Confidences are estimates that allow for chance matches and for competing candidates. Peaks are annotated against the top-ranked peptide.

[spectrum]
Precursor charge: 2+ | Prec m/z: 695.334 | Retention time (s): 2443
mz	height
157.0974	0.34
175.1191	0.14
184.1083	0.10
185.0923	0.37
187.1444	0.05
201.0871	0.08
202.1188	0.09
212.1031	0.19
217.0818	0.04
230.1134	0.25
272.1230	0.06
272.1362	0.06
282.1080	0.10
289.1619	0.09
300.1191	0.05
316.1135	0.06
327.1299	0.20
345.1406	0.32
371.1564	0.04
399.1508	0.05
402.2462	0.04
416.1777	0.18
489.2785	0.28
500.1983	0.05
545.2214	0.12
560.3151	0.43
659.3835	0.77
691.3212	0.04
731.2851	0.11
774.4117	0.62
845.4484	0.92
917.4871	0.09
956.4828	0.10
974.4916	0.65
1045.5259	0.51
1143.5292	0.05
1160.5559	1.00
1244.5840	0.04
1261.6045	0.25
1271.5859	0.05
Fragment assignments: 175.12: y1, 289.16: y2, 402.25: y3, 489.28: y4, 560.32: y5, 659.38: y6, 774.41: y7, 845.45: y8, 974.49: y9, 1045.53: y10, 1160.56: y11, 1261.60: y12, 230.11: b2, 345.14: b3, 416.18: b4, 545.22: b5, 731.29: b7, 272.14: y2-NH3, 956.48: y9-H2O, 1143.53: y11-NH3, 1244.58: y12-NH3, 212.10: b2-H2O, 327.13: b3-H2O, 202.12: a2, 201.09: internal AE, 217.08: internal TD, 272.12: internal AEA, 316.11: internal DAE
Leading candidate: (cam)-ATDAEADVASLNR, probability 85%
Theoretical neutral mass: 1388.6532 Da
Matched intensity: 85%
Backbone bonds with an ion: 12 of 12
Measured neutral mass: 1388.653 Da

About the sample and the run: Sampled organism(s): Mus musculus. Recorded for this sample: material: soleus muscle fiber sarcoplasm, laser-microdissected; extract: tryptic digest. The enzyme used for digestion was trypsin. The measurements were made on Q Exactive.